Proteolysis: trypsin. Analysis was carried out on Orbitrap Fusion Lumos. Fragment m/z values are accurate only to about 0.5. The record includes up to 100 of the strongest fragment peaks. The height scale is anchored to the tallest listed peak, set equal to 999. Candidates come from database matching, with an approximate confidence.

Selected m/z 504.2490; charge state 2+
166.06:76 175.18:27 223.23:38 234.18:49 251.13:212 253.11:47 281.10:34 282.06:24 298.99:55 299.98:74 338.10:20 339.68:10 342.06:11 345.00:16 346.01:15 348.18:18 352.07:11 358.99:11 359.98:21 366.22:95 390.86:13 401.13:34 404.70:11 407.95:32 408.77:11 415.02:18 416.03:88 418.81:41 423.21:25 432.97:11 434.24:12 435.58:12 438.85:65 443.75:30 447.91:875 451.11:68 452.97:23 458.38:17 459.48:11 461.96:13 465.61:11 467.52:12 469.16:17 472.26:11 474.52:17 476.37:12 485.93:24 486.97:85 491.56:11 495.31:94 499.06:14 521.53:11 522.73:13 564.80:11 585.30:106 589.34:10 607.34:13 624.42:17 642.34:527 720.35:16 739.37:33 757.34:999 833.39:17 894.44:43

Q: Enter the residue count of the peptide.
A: Its length is 9 residues.

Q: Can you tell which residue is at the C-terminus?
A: Residue: arginine (R).

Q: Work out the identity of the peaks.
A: [(175.18, "y1"), (223.23, "a2"), (234.18, "b2-NH3"), (251.13, "b2"), (338.10, "a3"), (366.22, "b3"), (401.13, "y3"), (423.21, "b4"), (447.91, "y8²⁺"), (495.31, "p-H2O²⁺"), (585.30, "y5"), (642.34, "y6"), (739.37, "y7-H2O"), (757.34, "y7"), (894.44, "y8")]

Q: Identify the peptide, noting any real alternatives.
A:
  IHDGPSPER - high

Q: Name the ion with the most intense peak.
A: The peak at m/z 757.34 is y7: the last 7 residues (DGPSPER), charge 1+.

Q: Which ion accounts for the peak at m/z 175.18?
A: That's y1 at m/z 175.18, in other words the last residue (R), charge 1+.